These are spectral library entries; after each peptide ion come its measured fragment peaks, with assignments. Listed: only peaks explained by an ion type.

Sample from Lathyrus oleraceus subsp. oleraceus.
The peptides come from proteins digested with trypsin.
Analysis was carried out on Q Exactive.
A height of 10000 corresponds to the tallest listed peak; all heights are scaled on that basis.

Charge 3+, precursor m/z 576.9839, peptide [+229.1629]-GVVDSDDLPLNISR
112.088 (192) = imm R-NH3,
158.092 (453) = y1-NH3,
175.071 (330) = int DS-CO,
175.119 (1603) = y1,
183.113 (301) = int IS-H2O,
183.149 (2561) = int LP-CO,
185.056 (488) = int DS-H2O,
200.139 (1028) = int LN-CO,
201.123 (354) = int IS,
203.066 (715) = int DS,
211.144 (1558) = int LP,
228.134 (1150) = int LN,
230.170 (1251) = tag ion,
231.061 (138) = int DD,
245.124 (904) = y2-NH3,
259.197 (312) = a1,
262.151 (768) = y2,
287.192 (2028) = b1,
300.082 (414) = int DSD-H2O,
318.093 (438) = int DSD,
325.187 (2876) = int PLN,
358.209 (381) = y3-NH3,
358.265 (2534) = a2,
375.235 (573) = y3,
386.260 (4956) = b2,
438.272 (482) = int LPLN,
457.334 (703) = a3,
471.267 (196) = y4-H2O,
472.251 (833) = y4-NH3,
485.329 (3499) = b3,
489.278 (2993) = y4,
525.304 (134) = int PLNIS,
585.337 (208) = y5-NH3,
600.355 (5532) = b4,
602.362 (3218) = y5,
669.375 (486) = b5-H2O,
681.404 (374) = y6-H2O,
682.389 (689) = y6-NH3,
687.387 (706) = b5,
699.415 (10000) = y6,
784.406 (283) = b6-H2O,
802.415 (2559) = b6,
812.500 (385) = y7,
899.431 (406) = b7-H2O,
917.442 (8110) = b7,
1030.525 (162) = b8
How sure: confident, 99%